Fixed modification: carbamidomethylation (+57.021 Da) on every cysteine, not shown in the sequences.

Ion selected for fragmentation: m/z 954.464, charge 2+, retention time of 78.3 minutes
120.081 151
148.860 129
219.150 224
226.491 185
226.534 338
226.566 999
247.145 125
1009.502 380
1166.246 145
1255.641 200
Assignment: FVENYFVYSDVQVGGGK (60%)
Fragment assignments: y_10 = 1009.502 | a_2 = 219.150 | y_12 = 1255.641 | F immonium = 120.081 | b_2 = 247.145

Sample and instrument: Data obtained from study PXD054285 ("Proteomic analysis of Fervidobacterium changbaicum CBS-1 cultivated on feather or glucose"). Sample origin: Fervidobacterium changbaicum. The sample: strain: CBS-1; genome: CP026721. The proteins were cleaved with trypsin. Tandem mass spectra were obtained on Orbitrap Exploris 480.